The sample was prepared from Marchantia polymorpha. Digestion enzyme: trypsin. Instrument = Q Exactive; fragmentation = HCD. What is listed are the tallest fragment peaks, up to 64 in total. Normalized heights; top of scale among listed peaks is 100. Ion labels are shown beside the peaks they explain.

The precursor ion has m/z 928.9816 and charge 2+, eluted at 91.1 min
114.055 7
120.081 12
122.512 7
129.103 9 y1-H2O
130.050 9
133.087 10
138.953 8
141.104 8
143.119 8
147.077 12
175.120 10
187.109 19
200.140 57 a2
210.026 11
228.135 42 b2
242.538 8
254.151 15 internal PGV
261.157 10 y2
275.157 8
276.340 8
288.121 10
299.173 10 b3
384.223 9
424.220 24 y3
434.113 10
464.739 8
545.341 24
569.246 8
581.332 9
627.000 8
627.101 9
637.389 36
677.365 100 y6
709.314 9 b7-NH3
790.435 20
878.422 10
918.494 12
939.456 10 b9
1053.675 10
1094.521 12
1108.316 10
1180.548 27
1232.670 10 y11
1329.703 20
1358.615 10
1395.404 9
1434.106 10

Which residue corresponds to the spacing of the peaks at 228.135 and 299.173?
Observed 71.038, residue mass 71.037, matched to alanine (A).

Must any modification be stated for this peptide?
No, there is none to report.

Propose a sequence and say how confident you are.
NIADNPTNVQLPGVYNK (0.99)

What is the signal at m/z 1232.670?
The peak at m/z 1232.670 comes from y11, that is, the last 11 residues (TNVQLPGVYNK), charge 1+.

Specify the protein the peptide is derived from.
Ribulose bisphosphate carboxylase/oxygenase activase, chloroplastic (AXG93_3242s1460, A0A176WIP6), residues 257 to 273; it is shared, with other genes numbering 1.

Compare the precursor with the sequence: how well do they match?
Expected m/z 928.9787; deviation +3.1 ppm.